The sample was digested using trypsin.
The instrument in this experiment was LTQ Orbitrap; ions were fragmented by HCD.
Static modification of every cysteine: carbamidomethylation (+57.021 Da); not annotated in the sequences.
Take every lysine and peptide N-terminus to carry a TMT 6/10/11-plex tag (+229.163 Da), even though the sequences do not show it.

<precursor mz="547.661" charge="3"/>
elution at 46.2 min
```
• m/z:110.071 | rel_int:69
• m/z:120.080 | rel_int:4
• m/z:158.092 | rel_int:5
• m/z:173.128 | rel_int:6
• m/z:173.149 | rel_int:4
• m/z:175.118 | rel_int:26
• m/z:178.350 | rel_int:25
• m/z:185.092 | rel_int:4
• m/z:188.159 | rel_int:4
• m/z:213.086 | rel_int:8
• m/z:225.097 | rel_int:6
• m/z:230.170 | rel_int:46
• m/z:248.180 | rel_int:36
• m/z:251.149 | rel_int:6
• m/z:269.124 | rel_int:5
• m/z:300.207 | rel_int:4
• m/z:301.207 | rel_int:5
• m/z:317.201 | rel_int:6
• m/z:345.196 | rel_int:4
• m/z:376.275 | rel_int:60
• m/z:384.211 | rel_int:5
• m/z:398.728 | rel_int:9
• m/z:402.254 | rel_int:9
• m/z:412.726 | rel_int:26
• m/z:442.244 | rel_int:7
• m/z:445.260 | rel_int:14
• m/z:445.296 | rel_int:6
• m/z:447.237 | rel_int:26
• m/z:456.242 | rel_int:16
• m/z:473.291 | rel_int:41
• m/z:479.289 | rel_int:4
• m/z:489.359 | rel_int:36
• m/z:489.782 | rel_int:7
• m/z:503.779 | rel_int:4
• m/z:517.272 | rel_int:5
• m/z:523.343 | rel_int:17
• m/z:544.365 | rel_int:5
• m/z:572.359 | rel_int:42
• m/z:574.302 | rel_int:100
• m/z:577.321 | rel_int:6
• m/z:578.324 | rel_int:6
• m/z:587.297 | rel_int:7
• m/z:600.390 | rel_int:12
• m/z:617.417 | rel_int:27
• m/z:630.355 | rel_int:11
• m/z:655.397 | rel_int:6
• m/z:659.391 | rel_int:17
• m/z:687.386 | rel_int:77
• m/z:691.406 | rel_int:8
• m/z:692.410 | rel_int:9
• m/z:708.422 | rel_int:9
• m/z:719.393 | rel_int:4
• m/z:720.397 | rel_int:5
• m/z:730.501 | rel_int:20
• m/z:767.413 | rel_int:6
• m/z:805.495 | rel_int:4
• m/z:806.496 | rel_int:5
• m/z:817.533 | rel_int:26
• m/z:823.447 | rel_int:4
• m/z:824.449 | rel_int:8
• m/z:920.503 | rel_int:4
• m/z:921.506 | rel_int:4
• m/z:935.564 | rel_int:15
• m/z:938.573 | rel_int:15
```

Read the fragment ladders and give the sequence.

The precursor at m/z 547.661 with charge 3+ has a neutral mass of 1639.961 Da.

Starting from water plus a proton (19.018), the y series reads from the C-terminus:
y1 376.275: +357.257 = K(+229.16)
y2 489.359: +113.084 = L/I
y3 617.417: +128.058 = Q
y4 730.501: +113.084 = L/I
y5 817.533: +87.032 = S
How far from the last y ion to MH+? 823.44 = a gap, left open

The b series goes from the N-terminus, and its starting value is a proton (1.007):
b1 317.201: +316.194 = S with the terminal +229.16
b2 445.260: +128.059 = Q
b3 574.302: +129.042 = E
b4 687.386: +113.084 = L/I
b5 824.449: +137.063 = H

We match the spectrum to SQEIHSLQLK, calculated mass 1639.966 Da. These steps cannot tell L from I.

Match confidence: very strong
Assigned peaks: b3 at 574.302; b4 at 687.386; imm H at 110.071; y1 at 376.275; cleaved tag at 230.170; y2 at 489.359; y3 at 617.417; b5²⁺ at 412.726; y5 at 817.533; b6-H2O²⁺ at 447.237; y4 at 730.501; a4 at 659.391; b6²⁺ at 456.242; b2 at 445.260; y3-NH3 at 600.390; b5 at 824.449; b1 at 317.201; internal IH at 251.149; internal HS at 225.097; b7-H2O²⁺ at 503.779